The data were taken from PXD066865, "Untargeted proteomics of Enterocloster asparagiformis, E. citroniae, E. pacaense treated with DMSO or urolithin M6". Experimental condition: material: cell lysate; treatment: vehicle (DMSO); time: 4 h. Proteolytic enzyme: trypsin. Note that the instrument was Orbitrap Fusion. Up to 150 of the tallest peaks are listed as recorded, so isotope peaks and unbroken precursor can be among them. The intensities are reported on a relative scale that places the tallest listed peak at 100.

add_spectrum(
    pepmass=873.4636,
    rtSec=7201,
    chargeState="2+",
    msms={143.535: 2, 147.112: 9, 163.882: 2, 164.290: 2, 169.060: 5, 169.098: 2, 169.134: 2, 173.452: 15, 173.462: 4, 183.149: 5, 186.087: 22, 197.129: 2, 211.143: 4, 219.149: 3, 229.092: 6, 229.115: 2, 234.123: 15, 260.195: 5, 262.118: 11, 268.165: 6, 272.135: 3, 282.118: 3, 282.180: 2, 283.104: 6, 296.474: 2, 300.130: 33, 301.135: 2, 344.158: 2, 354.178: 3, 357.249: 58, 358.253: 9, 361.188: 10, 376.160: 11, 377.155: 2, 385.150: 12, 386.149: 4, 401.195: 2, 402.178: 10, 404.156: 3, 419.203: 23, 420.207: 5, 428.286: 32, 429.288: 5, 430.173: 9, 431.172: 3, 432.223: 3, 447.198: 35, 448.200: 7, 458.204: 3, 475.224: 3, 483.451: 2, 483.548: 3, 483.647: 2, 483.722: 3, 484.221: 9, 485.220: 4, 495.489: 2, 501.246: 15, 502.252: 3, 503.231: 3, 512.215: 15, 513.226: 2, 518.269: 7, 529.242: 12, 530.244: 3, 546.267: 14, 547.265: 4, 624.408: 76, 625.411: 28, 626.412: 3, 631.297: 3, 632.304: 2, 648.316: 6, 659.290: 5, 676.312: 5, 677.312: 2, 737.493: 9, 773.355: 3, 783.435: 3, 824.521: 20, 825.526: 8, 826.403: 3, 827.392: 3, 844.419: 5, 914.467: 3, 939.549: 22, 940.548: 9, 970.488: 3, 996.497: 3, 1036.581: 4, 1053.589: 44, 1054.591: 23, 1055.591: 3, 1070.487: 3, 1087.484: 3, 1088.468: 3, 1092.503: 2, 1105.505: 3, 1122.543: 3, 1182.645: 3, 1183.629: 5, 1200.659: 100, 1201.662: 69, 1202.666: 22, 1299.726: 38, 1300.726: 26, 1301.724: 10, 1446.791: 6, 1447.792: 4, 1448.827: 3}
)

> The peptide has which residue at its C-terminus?
Lysine, written K.

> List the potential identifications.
{"ANNFVFNDSLPVAPLK": 0.99}

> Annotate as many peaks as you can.
147.11 y1, 169.06 b2-NH3, 169.10 internal-AP, 169.13 internal-PV-CO, 183.15 internal-LP-CO, 186.09 b2, 197.13 internal-PV, 211.14 internal-LP, 229.09 internal-NN, 234.12 internal-NF-CO, 260.20 y2, 262.12 internal-NF, 268.17 internal-PVA, 272.14 a3, 282.12 b3-H2O, 282.18 internal-APL, 283.10 b3-NH3, 300.13 b3, 301.14 b3 13C, 357.25 y3, 358.25 y3 13C, 361.19 internal-NFV, 376.16 internal-NNF, 419.20 a4, 420.21 a4 13C, 428.29 y4, 429.29 y4 13C, 430.17 b4-NH3, 447.20 b4, 448.20 b4 13C, 518.27 a5, 529.24 b5-NH3, 530.24 b5-NH3 13C, 546.27 b5, 624.41 y6, 625.41 y6 13C, 626.41 y6 13C2, 676.31 b6-NH3, 677.31 b6-NH3 13C, 737.49 y7, 824.52 y8, 825.53 y8 13C, 939.55 y9, 940.55 y9 13C, 1053.59 y10, 1054.59 y10 13C, 1055.59 y10 13C2, 1182.65 y11-H2O, 1183.63 y11-NH3, 1200.66 y11, 1201.66 y11 13C, 1202.67 y11 13C2, 1299.73 y12, 1300.73 y12 13C, 1301.72 y12 13C2, 1446.79 y13, 1447.79 y13 13C